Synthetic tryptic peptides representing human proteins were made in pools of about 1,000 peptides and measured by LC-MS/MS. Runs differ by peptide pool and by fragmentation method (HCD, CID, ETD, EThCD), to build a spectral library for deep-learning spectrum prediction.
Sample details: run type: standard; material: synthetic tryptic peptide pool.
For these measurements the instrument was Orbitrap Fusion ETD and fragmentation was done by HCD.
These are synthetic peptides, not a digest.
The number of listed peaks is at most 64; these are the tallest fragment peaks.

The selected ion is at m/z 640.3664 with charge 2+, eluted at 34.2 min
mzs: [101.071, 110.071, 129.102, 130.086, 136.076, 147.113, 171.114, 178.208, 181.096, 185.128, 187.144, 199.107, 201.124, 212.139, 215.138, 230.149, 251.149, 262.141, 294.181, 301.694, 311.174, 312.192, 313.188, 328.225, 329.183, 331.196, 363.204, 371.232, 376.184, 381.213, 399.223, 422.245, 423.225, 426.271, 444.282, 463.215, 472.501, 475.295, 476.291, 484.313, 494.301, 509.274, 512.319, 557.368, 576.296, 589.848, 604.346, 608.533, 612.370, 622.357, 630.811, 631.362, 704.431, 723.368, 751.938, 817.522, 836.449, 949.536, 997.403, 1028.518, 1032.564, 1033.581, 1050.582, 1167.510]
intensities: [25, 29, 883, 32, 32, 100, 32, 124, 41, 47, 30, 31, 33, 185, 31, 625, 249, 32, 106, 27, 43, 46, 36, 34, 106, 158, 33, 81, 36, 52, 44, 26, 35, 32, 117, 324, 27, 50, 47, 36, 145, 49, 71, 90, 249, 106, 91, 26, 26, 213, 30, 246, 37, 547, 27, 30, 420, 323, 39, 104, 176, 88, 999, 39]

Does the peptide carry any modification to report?
None to report.

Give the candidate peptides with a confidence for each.
TKTLLFISNDK [99%]

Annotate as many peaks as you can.
- y1-H2O, 129.10
- y1-NH3, 130.09
- y1, 147.11
- int. TL-CO, 187.14
- int. IS, 201.12
- b2-H2O, 212.14
- int. TL, 215.14
- b2, 230.15
- y2, 262.14
- b3-H2O, 313.19
- int. TLL, 328.23
- b3, 331.20
- y3, 376.18
- b4-H2O, 426.27
- b4, 444.28
- y4, 463.22
- int. TLLF, 475.30
- b5, 557.37
- y5, 576.30
- y10^2, 589.85
- parent-H2O^2, 631.36
- b6, 704.43
- y6, 723.37
- b7, 817.52
- y7, 836.45
- y8, 949.54
- y9-H2O, 1032.56
- y9, 1050.58

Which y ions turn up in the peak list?
y1, y2, y3, y4, y5, y6, y7, y8, y9 and y10.

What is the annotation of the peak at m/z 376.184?
At m/z 376.184 the ion is y3, which denotes the last 3 residues (NDK), charge 1+.